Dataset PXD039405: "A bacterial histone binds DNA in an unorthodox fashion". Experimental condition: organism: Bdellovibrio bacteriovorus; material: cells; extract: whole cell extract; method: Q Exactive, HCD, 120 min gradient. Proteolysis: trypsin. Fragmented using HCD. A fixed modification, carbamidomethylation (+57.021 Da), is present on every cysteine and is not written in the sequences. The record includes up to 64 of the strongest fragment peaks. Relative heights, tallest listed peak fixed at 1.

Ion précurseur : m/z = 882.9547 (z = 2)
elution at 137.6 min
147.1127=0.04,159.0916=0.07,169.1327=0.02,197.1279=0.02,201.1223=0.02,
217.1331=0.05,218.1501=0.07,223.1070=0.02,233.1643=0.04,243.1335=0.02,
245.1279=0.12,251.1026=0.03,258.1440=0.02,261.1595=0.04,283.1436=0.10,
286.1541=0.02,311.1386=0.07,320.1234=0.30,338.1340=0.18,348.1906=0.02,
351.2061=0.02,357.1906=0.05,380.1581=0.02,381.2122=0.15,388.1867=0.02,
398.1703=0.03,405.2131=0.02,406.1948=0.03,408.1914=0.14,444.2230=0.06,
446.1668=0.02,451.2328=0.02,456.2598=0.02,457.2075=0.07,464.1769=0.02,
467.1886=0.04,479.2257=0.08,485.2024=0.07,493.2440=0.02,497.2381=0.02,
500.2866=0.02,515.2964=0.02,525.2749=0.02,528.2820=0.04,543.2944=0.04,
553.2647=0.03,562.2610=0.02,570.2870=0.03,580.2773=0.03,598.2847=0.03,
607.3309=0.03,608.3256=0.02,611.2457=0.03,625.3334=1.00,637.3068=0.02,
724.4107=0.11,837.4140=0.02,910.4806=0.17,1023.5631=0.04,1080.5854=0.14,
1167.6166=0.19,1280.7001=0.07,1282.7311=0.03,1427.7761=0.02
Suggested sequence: SSYFLSGIWVPFYAK
Probability correct: 99%
Also possible: none close
Modified residues: none
Intensity explained: 87%
Protein: Outer membrane beta-barrel domain-containing protein (B9G79_11445, A0A1Z3N9L3)
Position in protein: 132-146
Organism: Bdellovibrio bacteriovorus
Identified fragments:
y1+ +K 147.11
y2+ +A 218.15
y3+ +Y 381.21
y4+ +F 528.28
y5+ +P 625.33
y7+ +WV 910.48
y8+ +I 1023.56
y9+ +G 1080.59
y10+ +S 1167.62
y11+ +L 1280.70
y12+ +F 1427.78
b3+ +SSY 338.13
b4+ +F 485.20
b5+ +L 598.28
y2-NH3+ 201.12
b3-H2O+ 320.12
b4-H2O+ 467.19
b5-H2O+ 580.28
b8-H2O+ 837.41
a4+ 457.21
a5+ 570.29
internal VP-CO 169.13
internal VP 197.13
internal PF-CO 217.13
internal SY-CO 223.11
internal FL-CO 233.16
internal PF 245.13
internal SY 251.10
internal LSG 258.14
internal FL 261.16
internal YF-CO 283.14
internal WV 286.15
internal YF 311.14
internal FLS 348.19
internal GIW 357.19
internal SYF-H2O 380.16
internal SYF 398.17
internal FLSG 405.21
internal PFY 408.19
internal SGIW 444.22
internal GIWV 456.26
internal PFYA 479.23
immonium W 159.09